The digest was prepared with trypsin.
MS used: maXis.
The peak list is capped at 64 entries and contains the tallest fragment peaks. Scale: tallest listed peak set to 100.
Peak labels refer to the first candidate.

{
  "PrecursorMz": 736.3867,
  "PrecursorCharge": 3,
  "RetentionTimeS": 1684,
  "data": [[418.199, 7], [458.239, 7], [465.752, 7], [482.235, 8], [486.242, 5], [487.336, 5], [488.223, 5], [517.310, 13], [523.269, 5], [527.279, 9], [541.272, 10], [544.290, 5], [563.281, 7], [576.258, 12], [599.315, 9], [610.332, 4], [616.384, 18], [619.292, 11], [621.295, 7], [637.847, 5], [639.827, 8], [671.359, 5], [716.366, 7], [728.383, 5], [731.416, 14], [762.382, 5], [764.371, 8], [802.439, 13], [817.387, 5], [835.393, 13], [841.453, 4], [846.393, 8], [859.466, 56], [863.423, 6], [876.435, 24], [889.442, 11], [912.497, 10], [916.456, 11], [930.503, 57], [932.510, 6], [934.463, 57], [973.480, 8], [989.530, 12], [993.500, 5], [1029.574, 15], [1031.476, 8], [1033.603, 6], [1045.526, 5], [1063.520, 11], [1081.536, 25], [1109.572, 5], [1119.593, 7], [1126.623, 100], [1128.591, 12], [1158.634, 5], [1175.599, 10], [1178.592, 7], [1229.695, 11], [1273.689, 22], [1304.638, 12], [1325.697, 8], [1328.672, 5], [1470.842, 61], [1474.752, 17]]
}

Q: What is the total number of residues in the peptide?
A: A total of 22 residues.

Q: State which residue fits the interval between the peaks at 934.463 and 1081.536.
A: For a gap of 147.073, the match is phenylalanine (F), with residue mass 147.068.

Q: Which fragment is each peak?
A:
517.310  y4
616.384  y5 +V
731.416  y6 +D
802.439  y7 +A
859.466  y8 +G
930.503  y9 +A
465.752  y9^2+
1029.574  y10 +V
1126.623  y11 +P
1273.689  y12 +F
563.281  b5
764.371  b8 +GSG
835.393  b9 +A
418.199  b9^2+
934.463  b10 +V
1081.536  b11 +F
541.272  b11^2+
1178.592  b12 +P
841.453  y8-H2O
912.497  y9-H2O
817.387  b9-H2O
916.456  b10-H2O
1063.520  b11-H2O

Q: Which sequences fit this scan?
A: AFTKN[+0.9840]GSGAVFPVAGADVQTLR (90%)